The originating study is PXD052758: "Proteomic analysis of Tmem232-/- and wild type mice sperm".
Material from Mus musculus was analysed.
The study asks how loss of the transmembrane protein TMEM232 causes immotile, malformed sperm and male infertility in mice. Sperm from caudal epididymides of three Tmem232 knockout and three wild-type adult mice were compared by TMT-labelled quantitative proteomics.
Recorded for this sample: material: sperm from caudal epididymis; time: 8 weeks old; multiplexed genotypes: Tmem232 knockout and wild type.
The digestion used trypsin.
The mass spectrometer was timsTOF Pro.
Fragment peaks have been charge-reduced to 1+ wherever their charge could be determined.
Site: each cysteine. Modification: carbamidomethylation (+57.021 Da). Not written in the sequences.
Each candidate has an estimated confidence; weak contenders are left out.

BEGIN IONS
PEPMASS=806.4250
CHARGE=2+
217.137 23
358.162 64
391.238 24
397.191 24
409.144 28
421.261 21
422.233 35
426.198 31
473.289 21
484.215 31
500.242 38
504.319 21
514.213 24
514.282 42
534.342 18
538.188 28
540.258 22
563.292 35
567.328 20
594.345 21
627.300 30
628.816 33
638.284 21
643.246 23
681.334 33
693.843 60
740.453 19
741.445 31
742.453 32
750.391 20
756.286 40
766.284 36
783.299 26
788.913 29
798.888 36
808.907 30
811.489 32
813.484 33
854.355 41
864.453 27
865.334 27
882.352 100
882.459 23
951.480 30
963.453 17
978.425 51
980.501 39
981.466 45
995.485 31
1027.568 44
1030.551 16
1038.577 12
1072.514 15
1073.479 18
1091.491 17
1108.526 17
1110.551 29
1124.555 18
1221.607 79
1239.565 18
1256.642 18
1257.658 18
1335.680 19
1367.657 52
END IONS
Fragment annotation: [(391.238, "y3 +LMK"), (504.319, "y4 +L"), (740.453, "y6 +HV"), (811.489, "y7 +A"), (1027.568, "y9 +SE"), (514.282, "y9 2+"), (1256.642, "y11 +DN"), (628.816, "y11 2+"), (1108.526, "b10"), (1221.607, "b11 +L"), (1124.555, "y10-NH3"), (1367.657, "y12-H2O"), (1091.491, "b10-NH3"), (358.162, "internal LED")]
Top hit: LLEDNSEAHVLLMK (uncertain)
Neutral mass: 1610.835 Da